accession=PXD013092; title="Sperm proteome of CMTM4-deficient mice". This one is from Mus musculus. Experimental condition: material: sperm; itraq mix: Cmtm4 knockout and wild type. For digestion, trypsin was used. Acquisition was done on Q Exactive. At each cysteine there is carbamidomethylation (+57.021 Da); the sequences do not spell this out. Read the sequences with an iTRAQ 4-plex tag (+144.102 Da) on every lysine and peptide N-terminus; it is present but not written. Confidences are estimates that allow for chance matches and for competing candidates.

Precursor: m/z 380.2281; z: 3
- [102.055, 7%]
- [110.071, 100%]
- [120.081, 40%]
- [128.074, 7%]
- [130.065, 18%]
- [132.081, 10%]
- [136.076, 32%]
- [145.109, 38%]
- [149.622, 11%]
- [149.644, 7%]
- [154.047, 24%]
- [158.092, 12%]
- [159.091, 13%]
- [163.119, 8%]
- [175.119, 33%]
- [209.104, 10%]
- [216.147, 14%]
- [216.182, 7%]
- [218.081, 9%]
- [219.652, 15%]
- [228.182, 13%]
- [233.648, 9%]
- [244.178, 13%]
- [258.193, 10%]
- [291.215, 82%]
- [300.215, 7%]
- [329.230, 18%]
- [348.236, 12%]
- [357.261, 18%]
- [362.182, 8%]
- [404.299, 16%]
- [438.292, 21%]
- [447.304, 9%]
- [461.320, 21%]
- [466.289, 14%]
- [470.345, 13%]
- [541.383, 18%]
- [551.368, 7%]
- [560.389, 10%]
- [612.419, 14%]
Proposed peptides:
#1 VLIAAHGNSL (65%)
Precursor neutral mass: 1137.662 Da
Peak identities:
244.178  b1
357.261  b2
470.345  b3
541.383  b4
612.419  b5
216.182  a1
110.071  imm(H)
145.109  whole tag